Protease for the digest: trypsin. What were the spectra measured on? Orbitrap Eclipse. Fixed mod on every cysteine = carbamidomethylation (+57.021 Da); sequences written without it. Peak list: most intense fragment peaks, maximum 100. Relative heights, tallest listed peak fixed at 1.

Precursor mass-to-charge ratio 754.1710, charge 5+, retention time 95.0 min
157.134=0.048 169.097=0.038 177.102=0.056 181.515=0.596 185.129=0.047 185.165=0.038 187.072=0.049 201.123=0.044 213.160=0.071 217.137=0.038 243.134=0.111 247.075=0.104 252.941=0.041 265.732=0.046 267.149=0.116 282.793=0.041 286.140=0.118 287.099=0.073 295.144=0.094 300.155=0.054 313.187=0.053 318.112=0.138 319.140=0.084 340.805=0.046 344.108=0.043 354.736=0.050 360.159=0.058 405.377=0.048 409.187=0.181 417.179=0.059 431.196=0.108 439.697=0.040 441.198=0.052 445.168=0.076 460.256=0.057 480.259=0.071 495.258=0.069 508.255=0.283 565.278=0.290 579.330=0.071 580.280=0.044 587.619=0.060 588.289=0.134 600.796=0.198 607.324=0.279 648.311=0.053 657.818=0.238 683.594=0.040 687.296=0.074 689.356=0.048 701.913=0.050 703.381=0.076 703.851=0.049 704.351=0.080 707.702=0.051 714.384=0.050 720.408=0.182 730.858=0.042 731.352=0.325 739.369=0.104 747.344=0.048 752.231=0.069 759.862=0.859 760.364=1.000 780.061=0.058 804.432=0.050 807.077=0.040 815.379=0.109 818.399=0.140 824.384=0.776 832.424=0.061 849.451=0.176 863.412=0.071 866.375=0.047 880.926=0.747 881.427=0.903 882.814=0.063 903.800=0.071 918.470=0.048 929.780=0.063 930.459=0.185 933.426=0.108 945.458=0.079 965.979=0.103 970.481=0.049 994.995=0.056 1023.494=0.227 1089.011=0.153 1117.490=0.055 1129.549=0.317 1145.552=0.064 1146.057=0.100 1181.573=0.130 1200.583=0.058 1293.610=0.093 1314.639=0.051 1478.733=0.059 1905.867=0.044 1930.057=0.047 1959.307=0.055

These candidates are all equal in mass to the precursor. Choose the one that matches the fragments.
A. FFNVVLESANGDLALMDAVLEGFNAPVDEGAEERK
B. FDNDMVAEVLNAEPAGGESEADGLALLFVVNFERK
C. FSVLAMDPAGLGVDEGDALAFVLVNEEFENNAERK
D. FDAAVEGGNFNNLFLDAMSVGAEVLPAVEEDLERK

Option A, FFNVVLESANGDLALMDAVLEGFNAPVDEGAEERK. b and y ion matches: 26 for A, 1 for B, 0 for C and 2 for D.

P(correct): 99%
Ion assignments: int LA-CO (157.134), int AP (169.097), int LA (185.129), int VL-CO (185.165), int DA (187.072), int VL (213.160), int LE (243.134), int MD (247.075), a2+ (267.149), int GDL (286.140), int NGD (287.099), b2+ (295.144), int DLA (300.155), int NVV (313.187), int MDA (318.112), int GFN (319.140), int LMD (360.159), b3+ (409.187), int MDAV (417.179), int ALMD (431.196), int PVDE (441.198), int FNVV (460.256), a4+ (480.259), b4+ (508.255), y10++ (565.278), a5+ (579.330), y16+++ (587.619), y11++ (600.796), b5+ (607.324), y12++ (657.818), y6+ (689.356), b6-NH3+ (703.381), b6+ (720.408), y13++ (731.352), y14++ (759.862), y14++ iso1 (760.364), y15-H2O++ (815.379), y7+ (818.399), y15++ (824.384), b7-NH3+ (832.424), b7+ (849.451), y16++ (880.926), y16++ iso1 (881.427), b8-H2O+ (918.470), y17++ (930.459), y8+ (933.426), y18++ (965.979), y19++ (1023.494), y20++ (1089.011), y10+ (1129.549), y21++ (1145.552), y21++ iso1 (1146.057), y11+ (1200.583), b12+ (1293.610), y12+ (1314.639)